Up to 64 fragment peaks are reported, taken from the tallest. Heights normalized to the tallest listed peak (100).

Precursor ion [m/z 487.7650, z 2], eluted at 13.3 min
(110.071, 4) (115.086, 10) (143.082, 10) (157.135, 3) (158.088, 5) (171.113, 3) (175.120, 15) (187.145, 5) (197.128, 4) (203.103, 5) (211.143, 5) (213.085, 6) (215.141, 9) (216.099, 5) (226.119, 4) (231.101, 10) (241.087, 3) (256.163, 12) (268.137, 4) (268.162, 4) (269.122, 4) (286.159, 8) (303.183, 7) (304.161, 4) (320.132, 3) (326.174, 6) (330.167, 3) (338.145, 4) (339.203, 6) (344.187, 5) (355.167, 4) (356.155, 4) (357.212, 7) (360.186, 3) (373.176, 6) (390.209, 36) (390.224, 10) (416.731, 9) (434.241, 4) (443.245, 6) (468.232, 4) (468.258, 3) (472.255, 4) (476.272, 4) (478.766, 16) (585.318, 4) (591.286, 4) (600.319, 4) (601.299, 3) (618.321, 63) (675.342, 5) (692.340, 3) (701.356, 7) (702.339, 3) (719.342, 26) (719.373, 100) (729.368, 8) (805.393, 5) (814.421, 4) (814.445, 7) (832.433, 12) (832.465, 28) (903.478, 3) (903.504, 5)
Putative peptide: AALTEVSQR (near certain)
Modified residues: none
Formula: C40H71N13O15
Theoretical neutral mass: 973.5193 Da
Precursor mass error: -3.9 ppm
Bonds covered: 7 of 8
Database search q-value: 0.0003
Precursor neutral mass: 973.515 Da
Annotation: 115.086 is a_2+ | 143.082 is b_2+ | 158.088 is y_1-NH3+ | 175.120 is y_1+ | 187.145 is int(LT-CO) | 197.128 is int(LT-H2O) | 203.103 is int(TE-CO) | 213.085 is int(TE-H2O) | 215.141 is int(LT) | 216.099 is int(SQ) | 231.101 is int(TE) | 256.163 is b_3+ | 286.159 is y_2-NH3+ | 303.183 is y_2+ | 326.174 is int(LTE-H2O) | 330.167 is int(TEV) | 339.203 is b_4-H2O+ | 344.187 is int(LTE) | 357.212 is b_4+ | 360.186 is y_6++ | 373.176 is y_3-NH3+ | 390.209 is y_3+ | 416.731 is y_7++ | 443.245 is y_8-H2O++ | 468.258 is b_5-H2O+ | 472.255 is y_4-NH3+ | 478.766 is precursor-H2O++ | 585.318 is b_6+ | 600.319 is y_5-H2O+ | 601.299 is y_5-NH3+ | 618.321 is y_5+ | 701.356 is y_6-H2O+ | 702.339 is y_6-NH3+ | 719.373 is y_6+ | 814.445 is y_7-H2O+ | 832.465 is y_7+ | 903.478 is y_8+

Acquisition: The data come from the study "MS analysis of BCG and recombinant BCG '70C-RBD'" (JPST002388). Experimental condition: organism: Mycobacterium bovis BCG; medium: Sauton medium; extract: SDS-PAGE gel band, in-gel trypsin digest. Digestion: trypsin. The instrument was TripleTOF 5600.